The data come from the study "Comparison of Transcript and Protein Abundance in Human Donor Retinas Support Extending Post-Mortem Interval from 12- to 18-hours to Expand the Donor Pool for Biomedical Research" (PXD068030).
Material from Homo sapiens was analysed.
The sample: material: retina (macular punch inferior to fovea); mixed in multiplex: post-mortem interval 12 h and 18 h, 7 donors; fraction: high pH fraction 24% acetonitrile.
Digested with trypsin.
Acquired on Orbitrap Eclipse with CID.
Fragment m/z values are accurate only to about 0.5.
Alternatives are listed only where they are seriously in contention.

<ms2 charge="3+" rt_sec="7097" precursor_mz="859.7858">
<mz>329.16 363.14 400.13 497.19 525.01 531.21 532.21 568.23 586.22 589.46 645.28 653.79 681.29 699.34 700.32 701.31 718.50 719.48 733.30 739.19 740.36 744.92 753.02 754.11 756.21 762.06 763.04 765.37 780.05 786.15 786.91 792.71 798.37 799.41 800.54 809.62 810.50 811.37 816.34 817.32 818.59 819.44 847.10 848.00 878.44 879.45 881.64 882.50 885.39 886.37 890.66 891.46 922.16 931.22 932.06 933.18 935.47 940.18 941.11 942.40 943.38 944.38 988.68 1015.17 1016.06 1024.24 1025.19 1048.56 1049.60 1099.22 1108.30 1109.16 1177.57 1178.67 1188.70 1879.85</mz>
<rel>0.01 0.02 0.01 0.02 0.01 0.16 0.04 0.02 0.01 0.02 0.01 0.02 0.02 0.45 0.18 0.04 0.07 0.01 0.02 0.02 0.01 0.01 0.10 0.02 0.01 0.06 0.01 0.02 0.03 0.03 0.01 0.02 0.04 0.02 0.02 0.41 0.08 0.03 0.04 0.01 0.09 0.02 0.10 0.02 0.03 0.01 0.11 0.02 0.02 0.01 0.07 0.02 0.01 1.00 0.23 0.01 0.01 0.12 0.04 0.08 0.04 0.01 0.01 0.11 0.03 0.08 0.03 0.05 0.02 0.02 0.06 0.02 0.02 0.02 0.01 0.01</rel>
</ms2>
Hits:
- (tmtpro)-FVDVLGLEEESLGSVPAPAC(cam)AL, probability 90%
PTMs: a TMTpro tag on the N-terminus and carbamidomethylation on C20 | Monoisotopic mass: 2576.3368 Da | Bonds covered: 13 of 21 | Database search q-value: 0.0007 | Protein's organism: Homo sapiens | Order not shown by the fragments: F1-L5, P16-A17, P18-A19, C20-L22
Assigned peaks: 531.21 y5, 699.34 y7, 798.37 y8, 885.39 y9, 942.40 y10, 878.44 b5, 935.47 b6, 1048.56 b7, 1177.57 b8, 653.79 b9^2, 718.50 b10^2, 762.06 b11^2, 818.59 b12^2, 847.10 b13^2, 890.66 b14^2, 940.18 b15^2, 1024.24 b17^2, 1108.30 b19^2, 753.02 b11-18^2, 809.62 b12-18^2, 881.64 b14-18^2, 931.22 b15-18^2, 1015.17 b17-18^2, 1099.22 b19-18^2, 532.21 y5+i, 700.32 y7+i, 799.41 y8+i, 879.45 b5+i, 886.37 y9+i, 943.38 y10+i, 1049.60 b7+i, 1178.67 b8+i